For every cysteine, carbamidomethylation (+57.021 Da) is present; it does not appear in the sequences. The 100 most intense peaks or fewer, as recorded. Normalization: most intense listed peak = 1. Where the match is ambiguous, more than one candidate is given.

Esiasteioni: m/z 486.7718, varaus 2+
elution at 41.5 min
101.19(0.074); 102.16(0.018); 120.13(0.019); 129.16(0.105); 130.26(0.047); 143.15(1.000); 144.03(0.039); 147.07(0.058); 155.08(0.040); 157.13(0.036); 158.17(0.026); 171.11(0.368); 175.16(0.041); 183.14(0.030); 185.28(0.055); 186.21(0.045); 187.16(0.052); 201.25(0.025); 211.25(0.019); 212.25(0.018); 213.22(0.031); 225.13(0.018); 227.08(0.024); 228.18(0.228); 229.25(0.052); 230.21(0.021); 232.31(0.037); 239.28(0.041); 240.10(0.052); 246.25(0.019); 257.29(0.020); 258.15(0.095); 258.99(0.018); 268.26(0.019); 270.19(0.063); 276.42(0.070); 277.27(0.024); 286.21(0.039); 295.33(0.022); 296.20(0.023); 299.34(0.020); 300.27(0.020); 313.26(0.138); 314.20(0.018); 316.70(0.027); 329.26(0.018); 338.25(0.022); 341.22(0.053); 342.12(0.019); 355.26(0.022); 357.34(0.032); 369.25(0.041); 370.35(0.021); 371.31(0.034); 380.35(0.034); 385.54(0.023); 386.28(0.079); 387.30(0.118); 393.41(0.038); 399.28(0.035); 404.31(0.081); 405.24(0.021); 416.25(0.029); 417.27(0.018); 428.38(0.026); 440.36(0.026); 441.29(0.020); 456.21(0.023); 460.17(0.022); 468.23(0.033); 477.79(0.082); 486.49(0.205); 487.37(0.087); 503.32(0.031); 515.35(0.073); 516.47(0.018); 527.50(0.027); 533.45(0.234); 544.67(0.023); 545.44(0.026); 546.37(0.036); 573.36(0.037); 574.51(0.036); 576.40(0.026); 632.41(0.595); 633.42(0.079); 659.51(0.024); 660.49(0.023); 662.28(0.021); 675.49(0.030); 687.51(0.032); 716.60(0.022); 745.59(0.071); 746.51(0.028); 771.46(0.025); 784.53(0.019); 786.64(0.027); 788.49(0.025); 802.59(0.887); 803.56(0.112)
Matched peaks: 147.07 (y1 +K), 404.31 (y3 +QE), 533.45 (y4 +E), 632.41 (y5 +V), 745.59 (y6 +L), 802.59 (y7 +G), 171.11 (b2 +GL), 228.18 (b3 +G), 341.22 (b4 +L), 440.36 (b5 +V), 129.16 (y1-H2O), 387.30 (y3-NH3), 515.35 (y4-H2O), 143.15 (a2), 313.26 (a4), 258.15 (y2-H2O or y4-H2O(2+)), 477.79 (prec-H2O(2+)), 405.24 (y3 13C), 516.47 (y4-H2O 13C), 633.42 (y5 13C), 746.51 (y6 13C), 803.56 (y7 13C)
Leading candidate: GLGLVEQEK (very high)
Mods: none | Formula: C42H73N11O15 | Error: +0.3 ppm | Explained intensity: 63% | Backbone bonds with an ion: 6 of 8 | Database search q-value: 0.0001 | Protein's organism: Deinococcus radiodurans

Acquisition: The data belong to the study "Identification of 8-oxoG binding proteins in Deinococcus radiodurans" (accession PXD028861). The sample comes from Deinococcus radiodurans R1 = ATCC 13939 = DSM 20539. Digestion was done with trypsin. The method of fragmentation was HCD. The fragment scans are low resolution (about ±0.5 m/z).